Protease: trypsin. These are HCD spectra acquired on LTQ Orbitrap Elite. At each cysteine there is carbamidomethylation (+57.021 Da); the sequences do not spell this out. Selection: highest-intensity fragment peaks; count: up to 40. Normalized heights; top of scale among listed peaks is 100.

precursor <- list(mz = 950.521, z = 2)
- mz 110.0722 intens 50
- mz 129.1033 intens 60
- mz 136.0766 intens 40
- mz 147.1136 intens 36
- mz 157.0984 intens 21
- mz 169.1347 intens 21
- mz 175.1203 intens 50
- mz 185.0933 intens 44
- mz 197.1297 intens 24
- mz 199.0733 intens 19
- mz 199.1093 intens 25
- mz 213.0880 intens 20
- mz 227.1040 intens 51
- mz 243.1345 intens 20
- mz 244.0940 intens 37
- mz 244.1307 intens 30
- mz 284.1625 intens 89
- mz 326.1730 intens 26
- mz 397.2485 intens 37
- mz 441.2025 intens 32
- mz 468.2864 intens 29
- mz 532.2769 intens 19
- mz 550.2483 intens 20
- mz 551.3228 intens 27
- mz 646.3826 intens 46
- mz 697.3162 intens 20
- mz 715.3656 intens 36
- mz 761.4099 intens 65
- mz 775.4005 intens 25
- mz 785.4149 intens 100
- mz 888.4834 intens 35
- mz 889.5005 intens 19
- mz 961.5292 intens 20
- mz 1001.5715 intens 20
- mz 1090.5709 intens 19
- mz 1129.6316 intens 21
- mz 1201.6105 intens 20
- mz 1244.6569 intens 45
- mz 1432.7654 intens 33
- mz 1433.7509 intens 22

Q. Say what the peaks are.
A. 147.1136 is y1, 646.3826 is y6, 761.4099 is y7, 961.5292 is y9, 1090.5709 is y10, 1432.7654 is y13, 185.0933 is b2, 284.1625 is b3, 397.2485 is b4, 468.2864 is b5, 129.1033 is y1-H2O, 1201.6105 is y11-NH3, 551.3228 is b6-H2O, 157.0984 is a2

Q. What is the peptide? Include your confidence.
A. SPVLATIQESIN[Deamidated]GVETIK
Match probability: 0.99

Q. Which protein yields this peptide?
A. Multiple drug resistance-associated protein-like transporter 1 (MLT1, Q5A762), residues 1198 to 1215.

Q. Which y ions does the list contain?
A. y1, y6, y7, y9, y10 and y13.

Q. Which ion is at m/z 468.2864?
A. The peak at m/z 468.2864 comes from b5, that is, the first 5 residues (SPVLA), charge 1+.